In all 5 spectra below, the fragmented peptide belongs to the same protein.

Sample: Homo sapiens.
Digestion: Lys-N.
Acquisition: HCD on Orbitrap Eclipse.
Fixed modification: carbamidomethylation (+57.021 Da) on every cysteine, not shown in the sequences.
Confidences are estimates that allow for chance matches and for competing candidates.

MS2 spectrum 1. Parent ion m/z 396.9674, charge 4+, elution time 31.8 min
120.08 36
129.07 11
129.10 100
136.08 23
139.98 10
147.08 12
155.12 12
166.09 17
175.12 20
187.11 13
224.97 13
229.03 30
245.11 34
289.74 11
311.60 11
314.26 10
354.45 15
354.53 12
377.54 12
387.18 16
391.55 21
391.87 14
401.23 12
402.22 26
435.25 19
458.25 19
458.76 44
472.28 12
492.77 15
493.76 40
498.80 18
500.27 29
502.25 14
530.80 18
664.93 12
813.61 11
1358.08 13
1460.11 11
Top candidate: KEELVADAKVEKPE
How sure: 0.99
Peak annotations:
m/z 245.11: y2
m/z 187.11: y3^2+
m/z 502.25: y4
m/z 458.25: y8^2+
m/z 493.76: y9^2+
m/z 387.18: b3
m/z 500.27: b4
m/z 492.77: b9^2+
m/z 472.28: a4

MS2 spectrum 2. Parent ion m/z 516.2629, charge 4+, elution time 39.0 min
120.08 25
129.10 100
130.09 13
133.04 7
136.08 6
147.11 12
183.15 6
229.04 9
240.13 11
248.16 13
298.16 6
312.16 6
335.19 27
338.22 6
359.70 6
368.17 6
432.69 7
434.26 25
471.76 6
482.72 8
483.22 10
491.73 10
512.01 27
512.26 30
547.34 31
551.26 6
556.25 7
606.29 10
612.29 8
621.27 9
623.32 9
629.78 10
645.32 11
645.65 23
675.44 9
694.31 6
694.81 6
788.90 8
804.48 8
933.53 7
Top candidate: KVEEHEETFEEKLVSTK
How sure: 0.99
Peak annotations:
m/z 147.11: y1
m/z 248.16: y2
m/z 335.19: y3
m/z 434.26: y4
m/z 547.34: y5
m/z 675.44: y6
m/z 338.22: y6^2+
m/z 804.48: y7
m/z 933.53: y8
m/z 788.90: y13^2+
m/z 612.29: y15^3+
m/z 645.32: y16^3+
m/z 623.32: b5
m/z 312.16: b5^2+
m/z 491.73: b8^2+
m/z 629.78: b10^2+
m/z 694.31: b11^2+
m/z 129.10: y1-18
m/z 130.09: y1-17
m/z 606.29: b5-17
m/z 368.17: b6-17^2+
m/z 432.69: b7-17^2+
m/z 482.72: b8-18^2+
m/z 483.22: b8-17^2+
m/z 556.25: b9-18^2+
m/z 621.27: b10-17^2+
m/z 512.01: precursor-17^4+
m/z 120.08: immonium F
m/z 512.26: precursor-17^4+ M+1
m/z 645.65: y16^3+ M+1
m/z 694.81: b11^2+ M+1

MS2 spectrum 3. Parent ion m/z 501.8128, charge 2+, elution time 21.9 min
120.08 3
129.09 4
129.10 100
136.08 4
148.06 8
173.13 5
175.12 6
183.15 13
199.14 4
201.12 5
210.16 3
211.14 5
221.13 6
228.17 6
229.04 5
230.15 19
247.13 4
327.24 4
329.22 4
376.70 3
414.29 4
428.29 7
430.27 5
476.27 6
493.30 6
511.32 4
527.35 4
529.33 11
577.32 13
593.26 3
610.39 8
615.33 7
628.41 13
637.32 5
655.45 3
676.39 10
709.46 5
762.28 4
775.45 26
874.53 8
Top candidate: KVVVTKTVE
How sure: 0.99
Peak annotations:
m/z 148.06: y1
m/z 247.13: y2
m/z 476.27: y4
m/z 577.32: y5
m/z 676.39: y6
m/z 775.45: y7
m/z 874.53: y8
m/z 228.17: b2
m/z 327.24: b3
m/z 527.35: b5
m/z 655.45: b6
m/z 428.29: b8^2+
m/z 210.16: b2-18
m/z 211.14: b2-17
m/z 493.30: precursor-17^2+
m/z 329.22: internal-VTK
m/z 430.27: internal-VTKT

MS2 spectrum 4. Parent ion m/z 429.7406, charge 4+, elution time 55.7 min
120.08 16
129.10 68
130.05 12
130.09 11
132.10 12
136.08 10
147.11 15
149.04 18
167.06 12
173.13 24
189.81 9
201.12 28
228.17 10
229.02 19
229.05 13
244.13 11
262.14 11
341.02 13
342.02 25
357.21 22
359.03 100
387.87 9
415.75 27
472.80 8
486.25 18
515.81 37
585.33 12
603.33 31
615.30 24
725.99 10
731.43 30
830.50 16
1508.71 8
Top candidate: KDIEEASLVKVELDK
How sure: 0.99
Peak annotations:
m/z 147.11: y1
m/z 262.14: y2
m/z 603.33: y5
m/z 731.43: y6
m/z 830.50: y7
m/z 415.75: y7^2+
m/z 515.81: y9^2+
m/z 244.13: b2
m/z 357.21: b3
m/z 486.25: b4
m/z 615.30: b5
m/z 129.10: y1-18
m/z 130.09: y1-17
m/z 585.33: y5-18

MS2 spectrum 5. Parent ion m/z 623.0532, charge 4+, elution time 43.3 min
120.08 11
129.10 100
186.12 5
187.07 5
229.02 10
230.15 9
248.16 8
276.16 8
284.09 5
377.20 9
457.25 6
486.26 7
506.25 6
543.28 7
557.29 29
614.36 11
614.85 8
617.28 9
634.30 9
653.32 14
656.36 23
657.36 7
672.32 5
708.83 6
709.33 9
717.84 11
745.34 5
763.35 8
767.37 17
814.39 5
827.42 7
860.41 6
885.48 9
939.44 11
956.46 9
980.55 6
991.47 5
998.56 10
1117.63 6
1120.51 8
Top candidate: KEDIAVNGEVEGKEEVEQETKE
How sure: 0.99
Peak annotations:
m/z 276.16: y2
m/z 377.20: y3
m/z 506.25: y4
m/z 634.30: y5
m/z 763.35: y6
m/z 991.47: y8
m/z 1120.51: y9
m/z 653.32: y11^2+
m/z 717.84: y12^2+
m/z 767.37: y13^2+
m/z 860.41: y15^2+
m/z 486.26: b4
m/z 557.29: b5
m/z 656.36: b6
m/z 827.42: b8
m/z 956.46: b9
m/z 814.39: b15^2+
m/z 543.28: b15^3+
m/z 617.28: y5-17
m/z 745.34: y6-18
m/z 708.83: y12-18^2+
m/z 709.33: y12-17^2+
m/z 939.44: b9-17
m/z 230.15: a2
m/z 186.12: internal-GK
m/z 187.07: internal-GE

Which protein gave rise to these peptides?
Neurofilament medium polypeptide (NEFM, P07197).

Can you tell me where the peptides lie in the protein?
KDIEEASLVKVELDK (208-222), KEELVADAKVEKPE (598-611), KEDIAVNGEVEGKEEVEQETKE (797-818), KVVVTKTVE (851-859), KVEEHEETFEEKLVSTK (882-898).

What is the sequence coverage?
Together they cover 77 out of 916 residues (8%).